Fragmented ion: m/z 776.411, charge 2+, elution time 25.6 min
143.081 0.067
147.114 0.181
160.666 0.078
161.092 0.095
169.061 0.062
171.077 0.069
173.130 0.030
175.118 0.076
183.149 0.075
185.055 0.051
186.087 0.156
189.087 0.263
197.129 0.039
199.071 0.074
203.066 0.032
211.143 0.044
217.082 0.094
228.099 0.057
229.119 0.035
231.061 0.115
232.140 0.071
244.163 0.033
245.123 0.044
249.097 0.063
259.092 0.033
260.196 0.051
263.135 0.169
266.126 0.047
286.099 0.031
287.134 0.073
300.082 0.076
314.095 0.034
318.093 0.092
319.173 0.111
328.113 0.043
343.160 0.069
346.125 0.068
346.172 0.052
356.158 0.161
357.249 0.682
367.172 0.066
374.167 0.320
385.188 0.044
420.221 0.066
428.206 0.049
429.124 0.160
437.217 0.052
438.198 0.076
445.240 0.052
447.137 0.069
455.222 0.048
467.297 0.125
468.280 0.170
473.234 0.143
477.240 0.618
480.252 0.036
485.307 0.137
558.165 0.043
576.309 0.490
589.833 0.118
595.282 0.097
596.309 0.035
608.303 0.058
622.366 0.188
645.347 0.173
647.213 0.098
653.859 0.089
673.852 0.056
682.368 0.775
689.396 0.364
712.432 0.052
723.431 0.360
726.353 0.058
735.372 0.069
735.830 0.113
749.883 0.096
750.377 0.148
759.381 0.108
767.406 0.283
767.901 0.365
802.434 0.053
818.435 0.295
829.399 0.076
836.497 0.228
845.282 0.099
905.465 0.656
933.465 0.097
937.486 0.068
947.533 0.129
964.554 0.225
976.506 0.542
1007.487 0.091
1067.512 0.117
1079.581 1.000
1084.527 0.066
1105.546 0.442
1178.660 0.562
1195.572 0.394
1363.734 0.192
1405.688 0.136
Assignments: y1 (147.114), y2 (260.196), y3 (357.249), y4 (485.307), y5 (622.366), y7 (836.497), y8 (964.554), y9 (1079.581), y10 (1178.660), y10++ (589.833), y11++ (653.859), y12 (1363.734), y12++ (682.368), b2 (189.087), b4 (374.167), b5 (473.234), b8 (829.399), b10 (1067.512), b11 (1195.572), y4-H2O (467.297), y4-NH3 (468.280), y8-NH3 (947.533), y11-NH3++ (645.347), y12-NH3++ (673.852), b2-H2O (171.077), b3-H2O (228.099), b4-H2O (356.158), b5-H2O (455.222), a2 (161.092), a4 (346.172), a5 (445.240), precursor-H2O++ (767.406), precursor-NH3++ (767.901), int(PI-CO) (183.149), int(GQ) (186.087), int(PI) (211.143), int(HQ) (266.126), int(TGQ) (287.134), int(QVD) (343.160), int(THQ) (367.172), int(QLTH) (480.252)
Candidates:
* STGQVDQLTHQPIK (confidence 99%)
PTMs: none | Monoisotopic mass: 1550.8053 Da | Explained intensity: 52% | Backbone bonds with an ion: 12 of 13 | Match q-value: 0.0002 | Measured neutral mass: 1550.807 Da

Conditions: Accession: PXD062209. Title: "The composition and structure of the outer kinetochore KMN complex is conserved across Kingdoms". The sample originates from Arabidopsis thaliana. Recorded for this sample: material: cell suspension culture; extract: GSrhino affinity purification, on-bead digest. Digestion protease: trypsin. Spectra were acquired on Q Exactive.